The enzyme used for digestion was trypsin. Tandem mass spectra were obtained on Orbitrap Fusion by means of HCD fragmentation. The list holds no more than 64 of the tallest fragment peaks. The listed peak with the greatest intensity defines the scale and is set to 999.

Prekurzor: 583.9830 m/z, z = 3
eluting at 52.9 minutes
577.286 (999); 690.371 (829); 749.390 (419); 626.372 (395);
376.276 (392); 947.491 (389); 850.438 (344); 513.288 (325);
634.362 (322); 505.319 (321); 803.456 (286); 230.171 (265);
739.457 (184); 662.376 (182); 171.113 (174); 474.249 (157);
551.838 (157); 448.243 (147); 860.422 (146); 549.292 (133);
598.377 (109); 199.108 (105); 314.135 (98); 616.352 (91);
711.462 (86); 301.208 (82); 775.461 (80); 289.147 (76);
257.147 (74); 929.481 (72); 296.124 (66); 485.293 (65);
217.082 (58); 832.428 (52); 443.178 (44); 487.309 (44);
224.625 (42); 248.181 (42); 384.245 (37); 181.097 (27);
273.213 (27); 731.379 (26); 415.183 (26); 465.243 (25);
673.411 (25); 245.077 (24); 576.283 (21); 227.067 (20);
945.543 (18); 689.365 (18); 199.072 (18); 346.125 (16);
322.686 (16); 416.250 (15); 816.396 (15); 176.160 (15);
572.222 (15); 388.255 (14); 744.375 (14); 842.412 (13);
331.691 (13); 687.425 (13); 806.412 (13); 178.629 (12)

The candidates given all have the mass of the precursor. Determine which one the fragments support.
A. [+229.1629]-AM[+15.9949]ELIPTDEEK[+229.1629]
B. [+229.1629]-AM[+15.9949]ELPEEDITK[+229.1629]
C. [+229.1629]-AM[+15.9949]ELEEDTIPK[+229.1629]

A, that is, [+229.1629]-AM[+15.9949]ELIPTDEEK[+229.1629]. The b and y ion matches total 12 for A, 5 for B and 5 for C.

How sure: almost certain
Peak labels:
- 376.276: y1
- 505.319: y2
- 634.362: y3
- 749.390: y4
- 850.438: y5
- 947.491: y6
- 474.249: y6++
- 301.208: b1
- 448.243: b2
- 577.286: b3
- 690.371: b4
- 803.456: b5
- 487.309: y2-H2O
- 616.352: y3-H2O
- 731.379: y4-H2O
- 832.428: y5-H2O
- 929.481: y6-H2O
- 465.243: y6-H2O++
- 384.245: b2-CH4SO
- 513.288: b3-CH4SO
- 626.372: b4-CH4SO
- 739.457: b5-CH4SO
- 273.213: a1
- 549.292: a3
- 662.376: a4
- 775.461: a5
- 171.113: PT-CO internal
- 181.097: PT-H2O internal
- 199.072: TD-H2O internal
- 199.108: PT internal
- 217.082: TD internal
- 227.067: DE-H2O internal
- 245.077: DE internal
- 296.124: PTD-H2O internal
- 314.135: PTD internal
- 346.125: TDE internal
- 443.178: PTDE internal
- 572.222: PTDEE internal
- 230.171: tag ion